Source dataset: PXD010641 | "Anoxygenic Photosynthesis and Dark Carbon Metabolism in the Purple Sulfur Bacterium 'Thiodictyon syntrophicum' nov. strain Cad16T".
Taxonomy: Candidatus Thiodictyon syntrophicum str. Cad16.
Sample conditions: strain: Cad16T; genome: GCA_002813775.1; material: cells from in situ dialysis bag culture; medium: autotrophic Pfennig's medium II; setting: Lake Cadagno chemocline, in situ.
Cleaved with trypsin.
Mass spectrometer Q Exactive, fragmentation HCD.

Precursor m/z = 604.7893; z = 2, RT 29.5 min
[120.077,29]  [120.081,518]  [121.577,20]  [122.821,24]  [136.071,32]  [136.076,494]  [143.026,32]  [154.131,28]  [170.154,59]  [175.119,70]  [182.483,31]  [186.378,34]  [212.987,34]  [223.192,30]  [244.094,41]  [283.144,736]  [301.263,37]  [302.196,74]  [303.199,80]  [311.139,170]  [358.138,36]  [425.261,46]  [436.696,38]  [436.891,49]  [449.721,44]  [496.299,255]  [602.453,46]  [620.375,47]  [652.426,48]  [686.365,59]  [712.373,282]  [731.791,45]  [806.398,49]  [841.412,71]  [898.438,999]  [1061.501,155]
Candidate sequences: {"FYGESEAHLR": "99%"}
Modifications: none
Molecular formula: C54H77N15O17
Monoisotopic mass: 1207.5622 Da
Matched intensity: 79%
Bonds covered: 7 of 9
Protein's organism: Candidatus Thiodictyon
Neutral mass: 1207.564 Da
Residues whose order the peaks leave open: S5-E6, H8-L9
Peak annotations:
175.119: y1 +R
425.261: y3 +HL
496.299: y4 +A
712.373: y6 +SE
841.412: y7 +E
898.438: y8 +G
449.721: y8^2
1061.501: y9 +Y
311.139: b2 +FY
283.144: a2
120.081: imm(F)
136.076: imm(Y)